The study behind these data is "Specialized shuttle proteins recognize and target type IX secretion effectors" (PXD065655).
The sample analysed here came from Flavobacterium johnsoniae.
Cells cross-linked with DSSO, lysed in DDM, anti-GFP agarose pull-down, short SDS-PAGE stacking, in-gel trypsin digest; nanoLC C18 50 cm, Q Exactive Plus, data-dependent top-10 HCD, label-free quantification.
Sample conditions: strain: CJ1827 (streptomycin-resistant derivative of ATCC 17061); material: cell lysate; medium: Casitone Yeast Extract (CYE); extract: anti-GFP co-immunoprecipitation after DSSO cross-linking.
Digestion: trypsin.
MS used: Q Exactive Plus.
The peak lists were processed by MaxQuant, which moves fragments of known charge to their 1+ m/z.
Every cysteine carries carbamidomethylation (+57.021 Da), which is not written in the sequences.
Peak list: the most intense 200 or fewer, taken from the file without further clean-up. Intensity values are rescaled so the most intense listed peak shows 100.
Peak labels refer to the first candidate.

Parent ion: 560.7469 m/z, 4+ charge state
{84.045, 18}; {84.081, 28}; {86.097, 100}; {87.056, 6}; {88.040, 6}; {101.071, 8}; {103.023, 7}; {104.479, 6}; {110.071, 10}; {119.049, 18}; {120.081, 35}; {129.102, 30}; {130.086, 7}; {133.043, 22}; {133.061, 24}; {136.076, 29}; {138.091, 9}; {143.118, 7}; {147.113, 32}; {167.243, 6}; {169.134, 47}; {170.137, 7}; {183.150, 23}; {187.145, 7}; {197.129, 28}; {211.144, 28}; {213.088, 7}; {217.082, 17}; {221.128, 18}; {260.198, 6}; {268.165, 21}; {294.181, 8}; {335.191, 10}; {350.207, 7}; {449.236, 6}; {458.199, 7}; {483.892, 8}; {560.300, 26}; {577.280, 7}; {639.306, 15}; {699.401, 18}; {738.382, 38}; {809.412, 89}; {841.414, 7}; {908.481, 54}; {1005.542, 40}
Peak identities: y1 +K at 147.113; y2 +L at 260.198; y7 at 699.401; y7++ at 350.207; b2 +DT at 217.082; y1-H2O at 129.102; y1-NH3 at 130.086; y8-H2O at 841.414; a1 at 88.040; immonium K-NH3 at 84.081; immonium L/I at 86.097; immonium C(cam) at 133.043; immonium Y at 136.076
Top hit: DTDGDGIYDKDDACPDVAGLK
Posterior probability: 60%
Neutral mass: 2238.958 Da